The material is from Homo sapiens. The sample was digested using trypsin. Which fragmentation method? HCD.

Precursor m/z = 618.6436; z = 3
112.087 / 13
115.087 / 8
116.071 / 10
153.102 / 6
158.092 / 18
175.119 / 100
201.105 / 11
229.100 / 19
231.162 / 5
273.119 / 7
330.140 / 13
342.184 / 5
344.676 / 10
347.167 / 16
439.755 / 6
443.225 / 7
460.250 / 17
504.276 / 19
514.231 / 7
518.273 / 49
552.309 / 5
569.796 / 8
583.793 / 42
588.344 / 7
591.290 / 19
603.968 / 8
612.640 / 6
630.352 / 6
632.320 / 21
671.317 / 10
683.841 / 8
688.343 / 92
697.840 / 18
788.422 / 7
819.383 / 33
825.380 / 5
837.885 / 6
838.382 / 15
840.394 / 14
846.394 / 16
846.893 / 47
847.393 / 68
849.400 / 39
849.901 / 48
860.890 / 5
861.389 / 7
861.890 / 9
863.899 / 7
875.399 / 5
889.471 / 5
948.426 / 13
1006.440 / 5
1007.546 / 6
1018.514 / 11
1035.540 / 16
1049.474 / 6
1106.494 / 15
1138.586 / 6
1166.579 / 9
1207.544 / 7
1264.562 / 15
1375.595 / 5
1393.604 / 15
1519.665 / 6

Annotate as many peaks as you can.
[(175.119, "y1"), (347.167, "y3"), (460.250, "y4"), (591.290, "y5"), (688.343, "y6"), (344.676, "y6(2+)"), (819.383, "y7"), (948.426, "y8"), (1049.474, "y9"), (1106.494, "y10"), (1207.544, "y11"), (1264.562, "y12"), (1393.604, "y13"), (231.162, "b1(2+)"), (1035.540, "b7"), (518.273, "b7(2+)"), (1166.579, "b8"), (583.793, "b8(2+)"), (632.320, "b9(2+)"), (697.840, "b10(2+)"), (158.092, "y1-17"), (273.119, "y2-17"), (330.140, "y3-17"), (443.225, "y4-17"), (671.317, "y6-17"), (1375.595, "y13-18"), (630.352, "b3-17"), (788.422, "b5-17"), (889.471, "b6-17"), (1018.514, "b7-17"), (1007.546, "a7"), (1138.586, "a8"), (612.640, "precursor-18(3+)"), (201.105, "int MP-28"), (229.100, "int MP"), (342.184, "int PMI"), (514.231, "int PMIGD"), (112.087, "R-17 immonium")]

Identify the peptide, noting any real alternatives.
(+304.21)-REGTGTEMPMIGDR
Assignment confidence: confident, 99%

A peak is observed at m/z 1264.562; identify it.
The peak at m/z 1264.562 is assigned to y12, which represents the last 12 residues (GTGTEMPMIGDR), charge 1+.

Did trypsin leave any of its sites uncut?
n = 1; after R1.

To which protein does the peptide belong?
Peptidyl-prolyl cis-trans isomerase FKBP4 (FKBP4, Q02790), residues 39 to 52.